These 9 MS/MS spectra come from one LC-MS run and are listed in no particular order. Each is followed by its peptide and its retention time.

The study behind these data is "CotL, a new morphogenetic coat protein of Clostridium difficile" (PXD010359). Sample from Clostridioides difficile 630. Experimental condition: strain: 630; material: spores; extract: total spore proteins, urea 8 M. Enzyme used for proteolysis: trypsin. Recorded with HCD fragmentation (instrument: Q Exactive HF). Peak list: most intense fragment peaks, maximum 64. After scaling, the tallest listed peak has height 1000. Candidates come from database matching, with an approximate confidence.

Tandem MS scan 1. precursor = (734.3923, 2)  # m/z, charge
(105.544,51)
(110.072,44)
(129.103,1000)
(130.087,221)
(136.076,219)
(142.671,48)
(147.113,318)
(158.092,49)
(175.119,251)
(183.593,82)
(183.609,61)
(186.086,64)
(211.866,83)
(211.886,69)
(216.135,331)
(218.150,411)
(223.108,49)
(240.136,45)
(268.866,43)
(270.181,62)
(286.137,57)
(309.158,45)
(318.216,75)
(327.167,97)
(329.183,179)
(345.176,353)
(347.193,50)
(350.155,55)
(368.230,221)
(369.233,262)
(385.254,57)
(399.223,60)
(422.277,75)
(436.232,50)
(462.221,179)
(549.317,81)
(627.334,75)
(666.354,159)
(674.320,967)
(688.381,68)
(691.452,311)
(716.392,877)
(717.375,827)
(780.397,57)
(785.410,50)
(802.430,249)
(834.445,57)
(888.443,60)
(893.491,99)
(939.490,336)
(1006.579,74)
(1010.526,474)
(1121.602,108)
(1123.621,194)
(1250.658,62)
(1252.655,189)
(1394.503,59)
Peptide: SKEIAHNLIDEAK
Estimated confidence: high, 99%
Fragment assignments: 129.103 = y1-18, 1010.526 = y9, 218.150 = y2, 345.176 = b3, 939.490 = y8, 216.135 = b2, 147.113 = y1, 802.430 = y7, 130.087 = y1-17, 1123.621 = y10, 1252.655 = y11, 462.221 = y4, 329.183 = y3-18, 666.354 = b6, 1121.602 = b10, 893.491 = b8, 327.167 = b3-18, 1006.579 = b9, 688.381 = y6, 1250.658 = b11, 780.397 = b7, 785.410 = y7-17, 347.193 = y3, 436.232 = int. IAHN, 110.072 = Imm-H
Eluted at 29.5 min

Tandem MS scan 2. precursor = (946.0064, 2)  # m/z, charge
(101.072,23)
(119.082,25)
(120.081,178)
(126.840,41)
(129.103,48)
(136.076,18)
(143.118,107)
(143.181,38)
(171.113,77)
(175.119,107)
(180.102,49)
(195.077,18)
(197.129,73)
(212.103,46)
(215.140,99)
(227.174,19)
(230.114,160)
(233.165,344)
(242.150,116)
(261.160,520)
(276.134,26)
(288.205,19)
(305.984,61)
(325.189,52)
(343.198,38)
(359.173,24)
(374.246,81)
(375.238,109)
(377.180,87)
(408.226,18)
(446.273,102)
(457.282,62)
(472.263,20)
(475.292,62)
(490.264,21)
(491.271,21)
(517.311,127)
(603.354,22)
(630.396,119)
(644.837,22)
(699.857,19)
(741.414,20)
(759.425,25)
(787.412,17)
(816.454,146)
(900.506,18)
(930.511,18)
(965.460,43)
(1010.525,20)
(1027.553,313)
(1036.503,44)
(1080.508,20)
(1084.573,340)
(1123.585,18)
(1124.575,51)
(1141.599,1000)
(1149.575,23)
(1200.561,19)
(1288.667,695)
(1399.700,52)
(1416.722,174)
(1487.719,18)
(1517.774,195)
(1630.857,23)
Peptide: FLITQFGGPNGELAASLR
Estimated confidence: high, 99%
Fragment assignments: 1141.599 = y12, 1288.667 = y13, 261.160 = b2, 233.165 = a2, 1084.573 = y11, 1027.553 = y10, 1517.774 = y15, 120.081 = Imm-F, 1416.722 = y14, 230.114 = int. TQ, 816.454 = y8, 517.311 = y5, 630.396 = y6, 375.238 = y3, 175.119 = y1, 446.273 = y4, 215.140 = int. IT, 377.180 = int. TQF, 374.246 = b3, 197.129 = int. IT-18, 475.292 = b4, 457.282 = b4-18, 325.189 = int. ITQ-18, 1399.700 = y14-17, 1124.575 = y12-17, 212.103 = int. PN, 343.198 = int. ITQ, 276.134 = int. QF, 359.173 = int. FGGP, 1630.857 = y16, 101.072 = Imm-Q, 644.837 = y13^2, 603.354 = b5, 490.264 = int. ITQF, 1010.525 = y10-17, 288.205 = y2, 699.857 = y14-18^2, 227.174 = int. LI, 1123.585 = y12-18, 930.511 = y9
Eluted at 89.9 min

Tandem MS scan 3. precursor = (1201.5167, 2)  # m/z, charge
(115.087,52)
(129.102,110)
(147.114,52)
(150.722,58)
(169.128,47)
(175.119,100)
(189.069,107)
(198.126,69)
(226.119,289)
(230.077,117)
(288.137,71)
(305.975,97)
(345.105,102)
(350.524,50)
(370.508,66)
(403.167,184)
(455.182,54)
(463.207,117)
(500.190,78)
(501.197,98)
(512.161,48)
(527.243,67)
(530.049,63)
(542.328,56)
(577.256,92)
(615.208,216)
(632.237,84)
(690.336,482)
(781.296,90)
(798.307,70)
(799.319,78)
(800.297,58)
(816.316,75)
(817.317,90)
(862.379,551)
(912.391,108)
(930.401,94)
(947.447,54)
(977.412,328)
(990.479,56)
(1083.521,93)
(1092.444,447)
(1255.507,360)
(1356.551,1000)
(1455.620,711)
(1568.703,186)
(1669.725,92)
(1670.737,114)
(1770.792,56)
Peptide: MGVDNDTTIVTYDDGDLNGAC(cam)R
Estimated confidence: high, 99%
Fragment assignments: 1356.551 = y12, 1455.620 = y13, 862.379 = y8, 690.336 = y6, 1092.444 = y10, 1255.507 = y11, 977.412 = y9, 615.208 = b6-17, 1568.703 = y14, 403.167 = b4, 230.077 = int. DN, 463.207 = y4, 1670.737 = y15+i, 189.069 = b2, 345.105 = int. DND, 175.119 = y1, 930.401 = b9-17, 577.256 = y5, 1669.725 = y15, 817.317 = b8-17, 632.237 = b6, 500.190 = b5-17, 816.316 = b8-18, 288.137 = b3, 1770.792 = y16
Eluted at 63.3 min

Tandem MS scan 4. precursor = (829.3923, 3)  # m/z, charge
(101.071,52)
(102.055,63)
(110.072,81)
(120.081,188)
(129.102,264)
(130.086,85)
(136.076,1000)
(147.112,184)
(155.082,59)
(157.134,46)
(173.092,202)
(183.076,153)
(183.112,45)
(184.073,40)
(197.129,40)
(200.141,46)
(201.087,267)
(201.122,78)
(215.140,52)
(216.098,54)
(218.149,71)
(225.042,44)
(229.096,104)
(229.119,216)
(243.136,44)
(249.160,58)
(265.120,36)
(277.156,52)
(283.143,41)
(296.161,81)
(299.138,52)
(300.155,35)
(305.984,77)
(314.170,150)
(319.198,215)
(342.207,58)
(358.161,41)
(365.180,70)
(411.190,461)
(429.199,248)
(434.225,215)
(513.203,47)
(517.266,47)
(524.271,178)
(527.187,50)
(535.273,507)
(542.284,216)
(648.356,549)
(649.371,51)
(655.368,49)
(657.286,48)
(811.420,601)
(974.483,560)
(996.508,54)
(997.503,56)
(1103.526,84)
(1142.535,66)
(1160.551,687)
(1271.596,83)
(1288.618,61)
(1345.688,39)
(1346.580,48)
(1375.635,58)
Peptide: EALDLLNNNNSQGEYYLTDTAK
Estimated confidence: high, 99%
Fragment assignments: 136.076 = Imm-Y, 1160.551 = y10, 811.420 = y7, 974.483 = y8, 648.356 = y6, 535.273 = y5, 411.190 = b4-18, 201.087 = b2, 129.102 = y1-18, 429.199 = b4, 542.284 = b5, 229.119 = int. LD, 434.225 = y4, 319.198 = y3, 173.092 = a2, 147.112 = y1, 524.271 = b5-18, 183.076 = b2-18, 314.170 = b3, 229.096 = int. NN, 130.086 = y1-17, 1103.526 = y9, 1271.596 = y11-17, 296.161 = b3-18, 201.122 = y2-17, 218.149 = y2, 1142.535 = y10-18, 102.055 = a1, 1288.618 = y11, 1375.635 = y12, 249.160 = int. YL-28, 997.503 = b9, 216.098 = int. SQ, 101.071 = Imm-Q, 277.156 = int. YL, 215.140 = int. LT, 655.368 = b6, 517.266 = y5-18, 200.141 = y2-18, 197.129 = int. LT-18, 300.155 = int. ALD
Eluted at 76.4 min

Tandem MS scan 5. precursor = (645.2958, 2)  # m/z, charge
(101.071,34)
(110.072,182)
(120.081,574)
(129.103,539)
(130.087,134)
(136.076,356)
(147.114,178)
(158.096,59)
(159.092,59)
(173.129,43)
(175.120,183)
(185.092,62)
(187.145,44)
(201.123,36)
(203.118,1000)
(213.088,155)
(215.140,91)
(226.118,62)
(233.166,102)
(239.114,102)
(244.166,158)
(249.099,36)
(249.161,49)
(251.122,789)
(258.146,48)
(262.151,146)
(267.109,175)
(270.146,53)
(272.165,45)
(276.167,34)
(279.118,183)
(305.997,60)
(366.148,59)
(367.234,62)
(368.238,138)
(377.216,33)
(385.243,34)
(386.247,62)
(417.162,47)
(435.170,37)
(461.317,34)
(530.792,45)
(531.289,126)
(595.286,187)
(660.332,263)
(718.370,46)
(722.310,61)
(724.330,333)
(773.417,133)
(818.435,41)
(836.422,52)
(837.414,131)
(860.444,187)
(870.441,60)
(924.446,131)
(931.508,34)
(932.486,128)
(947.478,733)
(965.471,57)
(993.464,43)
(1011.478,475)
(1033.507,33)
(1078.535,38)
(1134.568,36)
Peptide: FMSSIEAM(ox)TTR
Estimated confidence: high, 99%
Fragment assignments: 251.122 = a2, 947.478 = y9-64, 120.081 = Imm-F, 1011.478 = y9, 724.330 = y6, 660.332 = y6-64, 860.444 = y8-64, 595.286 = y5, 279.118 = b2, 175.120 = y1, 773.417 = y7-64, 837.414 = y7, 924.446 = y8, 531.289 = y5-64, 366.148 = b3, 993.464 = y9-18, 435.170 = b4-18, 276.167 = y2, 377.216 = y3
Eluted at 41.7 min

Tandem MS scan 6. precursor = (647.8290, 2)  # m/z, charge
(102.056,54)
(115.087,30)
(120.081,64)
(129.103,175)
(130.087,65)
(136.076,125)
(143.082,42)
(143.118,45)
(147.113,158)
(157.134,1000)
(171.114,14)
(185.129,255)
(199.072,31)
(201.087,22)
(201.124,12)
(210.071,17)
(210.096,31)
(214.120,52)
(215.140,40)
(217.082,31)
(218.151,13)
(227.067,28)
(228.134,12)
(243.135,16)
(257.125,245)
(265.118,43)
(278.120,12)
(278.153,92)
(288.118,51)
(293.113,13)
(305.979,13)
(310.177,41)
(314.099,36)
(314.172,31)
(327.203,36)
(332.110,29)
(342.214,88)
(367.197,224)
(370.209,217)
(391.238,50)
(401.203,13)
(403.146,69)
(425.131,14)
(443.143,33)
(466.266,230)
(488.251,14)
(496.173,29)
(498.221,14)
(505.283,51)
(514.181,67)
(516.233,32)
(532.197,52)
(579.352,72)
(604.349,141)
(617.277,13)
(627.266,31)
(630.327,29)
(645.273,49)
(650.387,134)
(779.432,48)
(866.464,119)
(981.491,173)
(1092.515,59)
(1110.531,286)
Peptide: AIEDSEAIVGYK
Estimated confidence: high, 99%
Fragment assignments: 157.134 = a2, 1110.531 = y10, 185.129 = b2, 466.266 = y4, 367.197 = y3, 129.103 = y1-18, 981.491 = y9, 147.113 = y1, 650.387 = y6, 136.076 = Imm-Y, 866.464 = y8, 579.352 = y5, 403.146 = int. DSEA, 130.087 = y1-17, 1092.515 = y10-18, 102.056 = Imm-E, 288.118 = int. SEA, 645.273 = b6, 779.432 = y7, 310.177 = y2, 215.140 = int. IE-28, 314.099 = int. EDS-18, 516.233 = b5, 217.082 = int. SE, 627.266 = b6-18, 314.172 = b3, 199.072 = int. SE-18, 332.110 = int. EDS, 201.087 = int. EA, 243.135 = int. IE, 498.221 = b5-18, 617.277 = a6, 401.203 = int. SEAI
Eluted at 48.1 min

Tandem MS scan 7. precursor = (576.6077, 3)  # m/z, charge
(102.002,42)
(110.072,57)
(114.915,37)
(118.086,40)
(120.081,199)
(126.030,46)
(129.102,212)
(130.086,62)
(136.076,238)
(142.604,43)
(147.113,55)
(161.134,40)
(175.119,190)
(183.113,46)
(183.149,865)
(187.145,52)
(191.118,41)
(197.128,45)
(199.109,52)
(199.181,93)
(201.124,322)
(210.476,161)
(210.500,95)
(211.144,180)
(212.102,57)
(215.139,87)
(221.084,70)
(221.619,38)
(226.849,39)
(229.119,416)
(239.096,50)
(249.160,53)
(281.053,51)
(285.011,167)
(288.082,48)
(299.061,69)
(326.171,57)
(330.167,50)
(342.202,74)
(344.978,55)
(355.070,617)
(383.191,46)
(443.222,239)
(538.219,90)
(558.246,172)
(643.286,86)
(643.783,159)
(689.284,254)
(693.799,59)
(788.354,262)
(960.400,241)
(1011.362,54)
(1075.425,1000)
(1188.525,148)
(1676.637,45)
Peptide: IDLTPIDGDVMDMHR
Estimated confidence: high, 99%
Fragment assignments: 1075.425 = y9, 183.149 = int. PI-28, 229.119 = b2, 201.124 = a2, 788.354 = y6, 689.284 = y5, 960.400 = y8, 443.222 = y3, 175.119 = y1, 211.144 = int. PI, 558.246 = y4, 1188.525 = y10, 538.219 = y9^2, 215.139 = int. LT, 643.286 = y11^2, 342.202 = b3, 693.799 = y12^2, 326.171 = int. PID, 110.072 = Imm-H, 187.145 = int. LT-28, 199.109 = int. TP, 330.167 = int. DLT, 288.082 = int. DGD, 383.191 = int. PIDG, 197.128 = int. LT-18
Eluted at 72.8 min

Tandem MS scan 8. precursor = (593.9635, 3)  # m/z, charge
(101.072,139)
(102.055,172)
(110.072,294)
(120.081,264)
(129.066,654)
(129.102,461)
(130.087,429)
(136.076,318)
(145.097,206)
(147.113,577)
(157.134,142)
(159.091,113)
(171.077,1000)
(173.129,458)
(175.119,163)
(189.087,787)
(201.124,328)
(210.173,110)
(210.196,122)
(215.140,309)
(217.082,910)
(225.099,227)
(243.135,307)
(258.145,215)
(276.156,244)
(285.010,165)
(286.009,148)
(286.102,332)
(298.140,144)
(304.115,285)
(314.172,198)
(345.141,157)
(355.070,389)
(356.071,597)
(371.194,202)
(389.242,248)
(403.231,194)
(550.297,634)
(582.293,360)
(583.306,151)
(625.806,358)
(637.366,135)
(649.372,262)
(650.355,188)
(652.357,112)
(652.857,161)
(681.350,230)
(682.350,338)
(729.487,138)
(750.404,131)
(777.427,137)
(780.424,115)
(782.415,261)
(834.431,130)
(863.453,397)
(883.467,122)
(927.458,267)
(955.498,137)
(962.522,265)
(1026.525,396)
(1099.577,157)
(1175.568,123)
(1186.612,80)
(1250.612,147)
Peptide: TDSLLSHVM(ox)VYELEK
Estimated confidence: high, 99%
Fragment assignments: 217.082 = b2, 189.087 = a2, 550.297 = y9-64^2, 147.113 = y1, 129.102 = y1-18, 130.087 = y1-17, 863.453 = y7-64, 1026.525 = y8, 582.293 = y9^2, 625.806 = y10^2, 682.350 = y11^2, 286.102 = b3-18, 136.076 = Imm-Y, 110.072 = Imm-H, 304.115 = b3, 927.458 = y7, 962.522 = y8-64, 782.415 = y13^2, 389.242 = y3, 276.156 = y2, 681.350 = y5, 258.145 = y2-18, 650.355 = y11-64^2, 102.055 = Imm-E, 1099.577 = y9-64, 1250.612 = y10, 780.424 = y6, 1186.612 = y10-64
Eluted at 72.0 min

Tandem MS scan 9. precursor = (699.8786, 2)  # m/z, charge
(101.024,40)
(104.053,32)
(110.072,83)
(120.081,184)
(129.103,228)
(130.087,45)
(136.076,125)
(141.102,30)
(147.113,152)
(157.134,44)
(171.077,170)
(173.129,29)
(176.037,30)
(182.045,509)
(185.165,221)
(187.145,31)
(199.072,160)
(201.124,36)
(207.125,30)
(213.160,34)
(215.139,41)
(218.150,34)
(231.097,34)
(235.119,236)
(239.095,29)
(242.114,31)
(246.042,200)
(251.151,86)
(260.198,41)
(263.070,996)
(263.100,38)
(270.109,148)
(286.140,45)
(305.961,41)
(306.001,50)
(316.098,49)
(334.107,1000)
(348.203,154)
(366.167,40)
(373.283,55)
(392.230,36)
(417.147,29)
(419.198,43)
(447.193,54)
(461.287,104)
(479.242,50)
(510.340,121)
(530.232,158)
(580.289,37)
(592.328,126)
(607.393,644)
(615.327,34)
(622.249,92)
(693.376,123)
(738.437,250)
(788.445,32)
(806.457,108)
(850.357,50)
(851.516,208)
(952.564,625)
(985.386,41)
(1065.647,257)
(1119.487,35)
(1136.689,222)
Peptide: DM(ox)ALTIMPHLLK
Estimated confidence: high, 99%
Fragment assignments: 334.107 = b3, 263.070 = b2, 607.393 = y5, 952.564 = y8, 1065.647 = y9, 738.437 = y6, 235.119 = int. PH, 129.103 = y1-18, 1136.689 = y10, 851.516 = y7, 199.072 = b2-64, 530.232 = b5-18, 348.203 = int. PHL, 147.113 = y1, 270.109 = b3-64, 510.340 = y4, 461.287 = int. PHLL, 251.151 = int. HL, 110.072 = Imm-H, 373.283 = y3, 447.193 = b4, 479.242 = int. IMPH, 316.098 = b3-18, 130.087 = y1-17, 419.198 = a4, 260.198 = y2, 215.139 = int. LT, 104.053 = Imm-M, 187.145 = int. LT-28, 207.125 = int. PH-28
Eluted at 76.9 min